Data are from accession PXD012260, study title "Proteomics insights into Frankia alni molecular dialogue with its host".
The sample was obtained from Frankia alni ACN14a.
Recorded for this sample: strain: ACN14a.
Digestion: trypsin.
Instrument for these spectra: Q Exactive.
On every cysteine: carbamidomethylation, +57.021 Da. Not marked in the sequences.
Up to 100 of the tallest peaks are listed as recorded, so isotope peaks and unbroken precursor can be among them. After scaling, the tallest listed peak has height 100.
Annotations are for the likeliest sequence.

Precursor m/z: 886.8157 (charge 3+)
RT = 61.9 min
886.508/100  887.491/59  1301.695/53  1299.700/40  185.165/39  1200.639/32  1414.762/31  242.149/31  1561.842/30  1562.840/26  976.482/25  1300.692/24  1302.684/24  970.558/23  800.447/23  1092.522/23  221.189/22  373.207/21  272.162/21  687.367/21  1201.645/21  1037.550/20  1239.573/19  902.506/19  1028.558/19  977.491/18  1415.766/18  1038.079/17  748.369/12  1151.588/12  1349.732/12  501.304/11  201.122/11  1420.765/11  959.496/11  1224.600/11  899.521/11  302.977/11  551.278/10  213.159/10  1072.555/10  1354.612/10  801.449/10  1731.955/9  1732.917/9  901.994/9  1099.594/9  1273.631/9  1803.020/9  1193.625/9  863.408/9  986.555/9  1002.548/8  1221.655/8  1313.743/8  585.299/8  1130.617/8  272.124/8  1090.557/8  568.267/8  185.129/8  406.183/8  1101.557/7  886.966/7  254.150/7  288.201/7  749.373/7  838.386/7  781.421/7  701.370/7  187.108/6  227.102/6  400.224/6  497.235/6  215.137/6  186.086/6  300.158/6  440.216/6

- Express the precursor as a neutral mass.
  That works out to 2657.425 Da: (m/z − 1.00728) × 3.

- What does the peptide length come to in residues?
  It contains 26 residues.

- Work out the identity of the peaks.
  y3	373.207
y3^2	187.108
y4	501.304
y6	687.367
y7	800.447
y8	899.521
y9	970.558
y10	1099.594
y11	1200.639
y12	1301.695
y13	1414.762
y14	1561.842
y14^2	781.421
y16	1731.955
y17	1803.020
y17^2	901.994
b3	272.162
b4	400.224
b6	585.299
y4-H2O^2	242.149
y5-NH3^2	300.158
y20-H2O^2	1028.558
b3-H2O	254.150
b5-NH3	497.235
b6-NH3	568.267
internal AL	185.129
internal VI-CO	185.165
internal NA	186.086
internal SI	201.122
internal VI	213.159
internal LT	215.137
internal PE	227.102
y7 isotope	801.449
y11 isotope	1201.645
y13 isotope	1415.766
y14 isotope	1562.840

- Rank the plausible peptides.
  * SALQNAASIAGLFLTTEAVIADKPEK [99%]

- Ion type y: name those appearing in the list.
  y3, y4, y6, y7, y8, y9, y10, y11, y12, y13, y14, y16 and y17.

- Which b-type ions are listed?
  b3, b4 and b6.

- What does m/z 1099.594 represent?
  m/z 1099.594 corresponds to y10, i.e. the last 10 residues (EAVIADKPEK), charge 1+.

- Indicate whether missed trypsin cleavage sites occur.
  No missed sites.